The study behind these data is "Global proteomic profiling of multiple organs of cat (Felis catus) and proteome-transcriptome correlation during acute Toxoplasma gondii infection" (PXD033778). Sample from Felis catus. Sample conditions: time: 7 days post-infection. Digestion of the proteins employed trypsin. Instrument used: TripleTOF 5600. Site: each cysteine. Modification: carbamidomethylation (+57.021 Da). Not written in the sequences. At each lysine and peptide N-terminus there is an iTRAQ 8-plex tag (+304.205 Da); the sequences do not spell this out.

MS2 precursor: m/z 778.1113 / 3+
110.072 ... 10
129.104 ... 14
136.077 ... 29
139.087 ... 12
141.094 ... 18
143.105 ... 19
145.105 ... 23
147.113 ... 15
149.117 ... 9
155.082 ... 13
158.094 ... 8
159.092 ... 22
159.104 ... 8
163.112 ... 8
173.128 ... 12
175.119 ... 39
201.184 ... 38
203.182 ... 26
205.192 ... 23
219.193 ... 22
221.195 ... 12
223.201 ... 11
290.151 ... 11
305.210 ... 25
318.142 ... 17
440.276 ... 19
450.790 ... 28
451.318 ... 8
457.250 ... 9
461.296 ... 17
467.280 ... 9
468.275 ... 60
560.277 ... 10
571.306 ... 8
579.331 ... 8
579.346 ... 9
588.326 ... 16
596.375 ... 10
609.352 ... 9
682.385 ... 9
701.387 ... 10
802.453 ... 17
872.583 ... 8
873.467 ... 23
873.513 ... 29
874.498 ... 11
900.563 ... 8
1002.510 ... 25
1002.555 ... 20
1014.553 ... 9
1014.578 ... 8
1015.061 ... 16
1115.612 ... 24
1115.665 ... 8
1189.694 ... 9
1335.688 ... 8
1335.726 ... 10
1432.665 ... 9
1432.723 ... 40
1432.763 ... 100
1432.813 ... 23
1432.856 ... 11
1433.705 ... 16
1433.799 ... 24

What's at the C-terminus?
R = arginine.

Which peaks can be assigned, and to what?
mz,ion
136.077,imm(Y)
158.094,y1-NH3
159.092,imm(W)
175.119,y1
305.210,cleaved tag
318.142,internal-PGY
440.276,a1
450.790,b2++
457.250,y3-NH3
468.275,b1
571.306,y4-NH3
588.326,y4
609.352,b5++
802.453,y6
872.583,a2
900.563,b2
1002.555,y8
1014.553,b12-NH3++
1015.061,b12-NH3++ M+1
1115.612,y9
1335.688,y11
1432.763,y12

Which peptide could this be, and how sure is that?
YKPGYLEATLNWLR
Est. probability: 99%

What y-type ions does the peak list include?
y1, y4, y6, y8, y9, y11 and y12.